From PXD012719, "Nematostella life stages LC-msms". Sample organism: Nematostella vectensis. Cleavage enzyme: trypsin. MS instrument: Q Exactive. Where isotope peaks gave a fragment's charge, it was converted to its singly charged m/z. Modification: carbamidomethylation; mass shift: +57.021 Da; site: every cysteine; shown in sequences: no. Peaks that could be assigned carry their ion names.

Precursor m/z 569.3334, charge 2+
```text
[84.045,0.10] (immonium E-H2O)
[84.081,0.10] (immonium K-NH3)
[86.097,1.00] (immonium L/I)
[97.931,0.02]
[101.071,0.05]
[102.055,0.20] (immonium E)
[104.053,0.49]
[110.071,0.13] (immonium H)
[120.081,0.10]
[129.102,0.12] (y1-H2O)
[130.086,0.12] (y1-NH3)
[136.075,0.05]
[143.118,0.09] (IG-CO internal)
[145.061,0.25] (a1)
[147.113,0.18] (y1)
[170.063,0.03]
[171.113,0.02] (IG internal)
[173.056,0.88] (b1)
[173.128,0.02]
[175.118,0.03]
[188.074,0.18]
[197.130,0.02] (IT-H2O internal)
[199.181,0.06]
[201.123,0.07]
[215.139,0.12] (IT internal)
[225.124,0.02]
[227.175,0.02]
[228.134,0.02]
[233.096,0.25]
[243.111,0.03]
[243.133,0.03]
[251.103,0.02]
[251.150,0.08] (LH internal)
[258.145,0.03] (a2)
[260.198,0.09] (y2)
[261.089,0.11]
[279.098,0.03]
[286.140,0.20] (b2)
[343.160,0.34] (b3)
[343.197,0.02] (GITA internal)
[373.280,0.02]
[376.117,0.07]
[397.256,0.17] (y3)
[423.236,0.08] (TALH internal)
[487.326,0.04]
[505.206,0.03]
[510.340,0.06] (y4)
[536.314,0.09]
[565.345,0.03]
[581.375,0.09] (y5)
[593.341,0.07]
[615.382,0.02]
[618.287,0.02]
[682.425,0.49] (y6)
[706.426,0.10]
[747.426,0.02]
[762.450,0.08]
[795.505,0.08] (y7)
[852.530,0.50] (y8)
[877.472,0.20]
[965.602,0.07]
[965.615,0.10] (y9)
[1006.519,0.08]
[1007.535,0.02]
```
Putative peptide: [Carbamyl]-EIGITALHIK
ID confidence: 0.90
Calculated mass: 1136.6554 Da; Bonds covered: 9 of 9; Protein's organism: Nematostella vectensis; Order taken from the database: none